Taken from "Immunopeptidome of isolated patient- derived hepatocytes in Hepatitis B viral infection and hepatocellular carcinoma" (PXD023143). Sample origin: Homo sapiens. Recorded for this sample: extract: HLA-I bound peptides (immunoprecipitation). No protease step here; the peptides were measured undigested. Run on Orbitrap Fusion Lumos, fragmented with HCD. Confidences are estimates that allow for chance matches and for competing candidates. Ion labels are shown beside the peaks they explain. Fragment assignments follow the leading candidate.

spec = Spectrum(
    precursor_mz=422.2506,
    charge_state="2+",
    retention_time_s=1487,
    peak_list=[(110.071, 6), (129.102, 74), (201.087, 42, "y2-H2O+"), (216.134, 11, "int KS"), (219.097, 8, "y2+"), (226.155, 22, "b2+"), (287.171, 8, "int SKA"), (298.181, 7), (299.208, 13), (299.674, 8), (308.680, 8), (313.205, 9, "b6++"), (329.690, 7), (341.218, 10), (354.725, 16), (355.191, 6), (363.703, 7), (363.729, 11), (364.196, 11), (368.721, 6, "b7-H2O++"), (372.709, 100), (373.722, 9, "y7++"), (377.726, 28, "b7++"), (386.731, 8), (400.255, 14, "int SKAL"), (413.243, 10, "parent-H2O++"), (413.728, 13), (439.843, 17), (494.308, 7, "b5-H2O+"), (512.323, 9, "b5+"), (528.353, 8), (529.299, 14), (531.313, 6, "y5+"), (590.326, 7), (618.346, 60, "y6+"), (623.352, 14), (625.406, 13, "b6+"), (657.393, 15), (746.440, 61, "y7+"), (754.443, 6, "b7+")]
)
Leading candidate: PKSKALEA, confident, 99%
Mods: none | Error: +0.6 ppm | Cleavages seen: 6 of 7 | Measured neutral mass: 842.487 Da